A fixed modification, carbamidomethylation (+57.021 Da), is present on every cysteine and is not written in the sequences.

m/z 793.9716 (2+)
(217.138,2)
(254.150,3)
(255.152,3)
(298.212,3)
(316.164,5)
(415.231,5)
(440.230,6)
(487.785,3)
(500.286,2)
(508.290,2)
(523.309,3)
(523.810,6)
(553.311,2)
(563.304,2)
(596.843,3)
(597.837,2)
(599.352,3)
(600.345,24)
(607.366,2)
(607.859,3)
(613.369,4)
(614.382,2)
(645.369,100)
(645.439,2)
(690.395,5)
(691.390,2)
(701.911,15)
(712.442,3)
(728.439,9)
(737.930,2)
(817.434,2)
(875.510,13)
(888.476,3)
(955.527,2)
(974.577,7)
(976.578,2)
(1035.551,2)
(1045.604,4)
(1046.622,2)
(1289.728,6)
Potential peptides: {"LAIPFAVFKPTGLGR": "near certain, 99%"}
Molecular formula: C77H123N19O17
Theoretical neutral mass: 1585.9344 Da
Precursor mass error: -3.6 ppm
Bond coverage: 8 of 14
Observed mass: 1585.929 Da
Residues the ladder does not order: L1-A2, P10-R15
Interpreted peaks:
- 298.212: b_3
- 316.164: internal PFA
- 415.231: internal PFAV
- 487.785: y_9(2+)
- 523.309: y_10(2+)
- 596.843: y_11(2+)
- 600.345: y_6
- 613.369: b_6
- 645.369: y_12(2+)
- 690.395: internal PFAVFK
- 701.911: y_13(2+)
- 712.442: b_7
- 728.439: y_7
- 875.510: y_8
- 974.577: y_9
- 1045.604: y_10
- 1289.728: y_12

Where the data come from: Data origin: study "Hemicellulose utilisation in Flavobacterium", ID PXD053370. Species sampled: Flavobacterium sp. F52. Sample conditions: strain: DSM2064 (UW101); material: whole cells; medium: minimal A medium with xyloglucan. Proteins were cut into peptides with trypsin. Run on Orbitrap Fusion.